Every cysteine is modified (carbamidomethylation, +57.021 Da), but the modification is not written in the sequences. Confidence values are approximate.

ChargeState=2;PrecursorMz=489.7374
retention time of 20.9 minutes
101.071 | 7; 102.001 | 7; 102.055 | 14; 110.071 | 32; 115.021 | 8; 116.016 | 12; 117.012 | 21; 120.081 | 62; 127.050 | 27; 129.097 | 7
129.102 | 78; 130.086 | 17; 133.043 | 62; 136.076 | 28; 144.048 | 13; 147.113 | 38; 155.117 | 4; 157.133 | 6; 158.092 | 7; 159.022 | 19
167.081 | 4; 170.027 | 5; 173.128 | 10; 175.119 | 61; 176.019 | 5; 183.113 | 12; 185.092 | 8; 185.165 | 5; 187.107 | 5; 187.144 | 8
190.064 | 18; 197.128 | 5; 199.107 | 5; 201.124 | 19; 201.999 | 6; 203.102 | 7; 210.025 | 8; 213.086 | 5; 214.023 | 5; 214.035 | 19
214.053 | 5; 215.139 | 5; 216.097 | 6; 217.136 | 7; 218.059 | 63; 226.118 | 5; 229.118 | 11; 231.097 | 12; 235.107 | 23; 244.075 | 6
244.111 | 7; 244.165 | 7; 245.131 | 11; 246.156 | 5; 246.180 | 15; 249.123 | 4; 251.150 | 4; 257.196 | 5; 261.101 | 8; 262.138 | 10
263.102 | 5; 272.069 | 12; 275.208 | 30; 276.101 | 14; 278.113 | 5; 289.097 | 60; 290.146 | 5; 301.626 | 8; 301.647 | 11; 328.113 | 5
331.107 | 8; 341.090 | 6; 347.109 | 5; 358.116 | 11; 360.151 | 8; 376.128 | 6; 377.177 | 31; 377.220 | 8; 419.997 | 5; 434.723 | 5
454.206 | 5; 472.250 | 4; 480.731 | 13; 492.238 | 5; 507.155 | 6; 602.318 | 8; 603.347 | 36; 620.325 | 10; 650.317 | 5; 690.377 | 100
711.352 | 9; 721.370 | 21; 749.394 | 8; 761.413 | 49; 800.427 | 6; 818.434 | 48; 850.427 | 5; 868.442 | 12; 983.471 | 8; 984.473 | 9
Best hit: CGASLLSDR [likely, 75%] / CGASLISDR [long shot, 20%]
Mass alone cannot separate the I and L versions.
Precursor neutral mass: 977.460 Da
Interpreted peaks (top candidate):
  690.377 y6
  218.059 b2
  133.043 a1
  175.119 y1
  289.097 b3
  761.413 y7
  818.434 y8
  603.347 y5
  377.177 y3
  190.064 a2
  480.731 p-18^2+
  358.116 b4-18
  360.151 y3-17
  261.101 a3
  158.092 y1-17
  800.427 y8-18
  376.128 b4
  216.097 int GAS
  290.146 y2
  472.250 y4-18

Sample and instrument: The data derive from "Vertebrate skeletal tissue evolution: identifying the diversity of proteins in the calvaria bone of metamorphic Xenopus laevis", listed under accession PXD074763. Organism of origin: Xenopus laevis. Experimental condition: material: calvaria bone (frontoparietal); time: stage NF60 (metamorphic tadpole). Proteolytic enzyme: trypsin. MS2 spectra: HCD, acquired on Q Exactive HF-X.